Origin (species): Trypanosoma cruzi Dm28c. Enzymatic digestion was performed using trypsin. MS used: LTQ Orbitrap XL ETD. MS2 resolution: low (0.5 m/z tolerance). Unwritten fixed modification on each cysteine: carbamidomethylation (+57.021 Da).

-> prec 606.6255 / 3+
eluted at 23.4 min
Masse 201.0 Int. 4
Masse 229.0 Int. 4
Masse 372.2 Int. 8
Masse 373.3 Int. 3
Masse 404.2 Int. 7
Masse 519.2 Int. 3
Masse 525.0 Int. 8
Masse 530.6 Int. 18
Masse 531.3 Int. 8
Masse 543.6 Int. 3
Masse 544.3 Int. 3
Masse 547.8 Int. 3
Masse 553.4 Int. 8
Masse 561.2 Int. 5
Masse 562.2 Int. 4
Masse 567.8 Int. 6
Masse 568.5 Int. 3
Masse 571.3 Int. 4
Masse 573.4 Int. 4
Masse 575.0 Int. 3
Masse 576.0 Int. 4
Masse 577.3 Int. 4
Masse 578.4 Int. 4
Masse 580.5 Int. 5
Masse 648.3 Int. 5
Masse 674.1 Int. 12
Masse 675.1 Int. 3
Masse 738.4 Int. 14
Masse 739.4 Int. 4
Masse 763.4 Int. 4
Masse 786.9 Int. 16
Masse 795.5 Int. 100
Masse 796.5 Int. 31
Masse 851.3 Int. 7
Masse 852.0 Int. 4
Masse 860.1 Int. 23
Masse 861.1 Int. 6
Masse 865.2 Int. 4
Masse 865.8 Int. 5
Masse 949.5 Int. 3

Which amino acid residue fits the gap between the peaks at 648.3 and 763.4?
The spacing comes out at 115.1. That corresponds to aspartate (D), residue mass 115.0.

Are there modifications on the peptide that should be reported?
No reportable modification.

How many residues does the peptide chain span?
A total of 15 residues.

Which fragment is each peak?
404.2: y_3 +KTR; 648.3: y_5 +ED; 763.4: y_6 +D; 949.5: y_8 +GE; 553.4: y_9^2 +R; 674.1: y_11^2 +QL; 738.4: y_12^2 +E; 795.5: y_13^2 +N; 530.6: y_13^3; 860.1: y_14^2 +E; 229.0: b_2 +VE; 786.9: y_13-NH3^2 or y_13-H2O^2

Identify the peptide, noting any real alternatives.
VENEQLRGEDEDKTR
Probability correct: 99%